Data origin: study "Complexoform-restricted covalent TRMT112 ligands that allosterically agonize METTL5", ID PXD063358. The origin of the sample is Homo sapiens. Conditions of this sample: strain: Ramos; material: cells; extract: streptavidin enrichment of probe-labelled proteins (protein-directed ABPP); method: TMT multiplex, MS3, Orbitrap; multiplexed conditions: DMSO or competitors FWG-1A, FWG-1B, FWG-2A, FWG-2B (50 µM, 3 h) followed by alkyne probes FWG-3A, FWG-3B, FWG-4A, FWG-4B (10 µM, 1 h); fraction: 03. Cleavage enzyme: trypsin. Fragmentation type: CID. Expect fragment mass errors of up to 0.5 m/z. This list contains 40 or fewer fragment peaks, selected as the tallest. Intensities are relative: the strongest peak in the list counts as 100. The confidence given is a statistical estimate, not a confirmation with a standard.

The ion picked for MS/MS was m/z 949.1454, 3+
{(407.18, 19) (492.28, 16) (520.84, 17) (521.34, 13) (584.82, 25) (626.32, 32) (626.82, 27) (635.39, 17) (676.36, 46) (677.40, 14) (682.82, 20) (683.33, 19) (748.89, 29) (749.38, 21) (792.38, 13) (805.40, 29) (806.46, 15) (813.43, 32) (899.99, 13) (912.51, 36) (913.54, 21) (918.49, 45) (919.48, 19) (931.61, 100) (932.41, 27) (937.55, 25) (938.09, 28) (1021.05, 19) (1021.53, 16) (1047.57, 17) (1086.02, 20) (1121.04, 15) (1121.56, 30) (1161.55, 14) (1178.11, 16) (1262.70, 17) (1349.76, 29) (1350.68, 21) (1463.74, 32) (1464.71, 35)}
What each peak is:
492.28: y4+
805.40: y7+ +EAL
918.49: y8+ +I
1047.57: y9+ +E
1161.55: y10+ +N
1262.70: y11+ +T
1349.76: y12+ +S
1463.74: y13+ +N
813.43: b4+
407.18: b4++
912.51: b5+ +V
520.84: b6++ +Q
584.82: b7++ +Q
635.39: b8++ +T
748.89: b10++ +LN
792.38: b11++ +S
899.99: b13++ +TN
1021.05: b15++ +EI
1121.04: b17++ +EA
676.36: y6+ or b3+
1086.02: y19++ or b16++
806.46: y7+ iso1
913.54: b5+ iso1
919.48: y8+ iso1
1350.68: y12+ iso1
1464.71: y13+ iso1
Proposed peptide: (+304.21)-ENQHVQQTLNSTNEIEALETSR, secure, 99%
Modified residues: a TMTpro tag on the N-terminus
Calculated monoisotopic mass: 2844.4174 Da
Bonds covered: 14 of 21
Protein's organism: Homo sapiens
Neutral mass: 2844.414 Da